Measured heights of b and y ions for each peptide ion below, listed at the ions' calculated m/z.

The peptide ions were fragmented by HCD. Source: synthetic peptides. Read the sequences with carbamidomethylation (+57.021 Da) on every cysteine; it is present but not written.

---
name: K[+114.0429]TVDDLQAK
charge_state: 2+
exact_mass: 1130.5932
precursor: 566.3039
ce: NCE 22
x: [147.113, 218.150, 344.193, 346.208, 443.261, 457.733, 459.293, 493.251, 574.320, 673.315, 689.346, 786.399, 788.415, 889.463, 914.458, 985.495]
rel: [200, 260, 450, 100, 250, 30, 290, 30, 220, 250, 450, 100, 1000, 320, 220, 180]
annotation: ["y1", "y2", "b2", "y3", "b3", "b7++", "y4", "b8++", "y5", "b5", "y6", "b6", "y7", "y8", "b7", "b8"]

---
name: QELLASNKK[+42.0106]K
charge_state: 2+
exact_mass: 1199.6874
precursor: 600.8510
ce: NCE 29
x: [147.113, 258.108, 317.218, 359.216, 371.193, 415.758, 445.313, 472.300, 484.277, 527.798, 555.314, 559.356, 646.388, 717.425, 830.509, 943.594]
rel: [800, 400, 210, 40, 420, 170, 80, 160, 40, 40, 30, 120, 540, 1000, 570, 480]
annotation: ["y1", "b2", "y2", "y6++", "b3", "y7++", "y3", "y8++", "b4", "b9++", "b5", "y4", "y5", "y6", "y7", "y8"]

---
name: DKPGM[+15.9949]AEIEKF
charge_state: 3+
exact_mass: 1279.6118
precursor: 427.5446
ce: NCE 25
x: [166.086, 244.129, 268.658, 273.123, 294.181, 308.642, 333.179, 368.697, 373.163, 398.203, 423.224, 519.252, 536.308, 545.239, 583.300, 616.276, 665.350, 736.388, 745.319, 858.403, 883.423, 940.444, 987.445]
rel: [330, 340, 120, 370, 610, 110, 10, 50, 250, 290, 480, 1000, 990, 310, 50, 330, 310, 270, 210, 20, 20, 30, 20]
annotation: ["y1", "b2", "y4++", "b5++", "y2", "b6++", "y5++", "y6++", "b7++", "b4", "y3", "y9++", "y4", "b5", "y10++", "b6", "y5", "y6", "b7", "b8", "y7", "y8", "b9"]

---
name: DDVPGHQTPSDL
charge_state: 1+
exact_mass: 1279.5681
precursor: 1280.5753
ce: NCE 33
x: [330.130, 427.182, 431.214, 532.261, 621.263, 660.320, 749.321, 797.379, 850.369, 854.400, 951.453, 1034.454, 1050.521, 1149.481]
rel: [130, 40, 330, 110, 650, 50, 820, 220, 800, 80, 1000, 30, 200, 140]
annotation: ["b3", "b4", "y4", "y5", "b6", "y6", "b7", "y7", "b8", "y8", "y9", "b10", "y10", "b11"]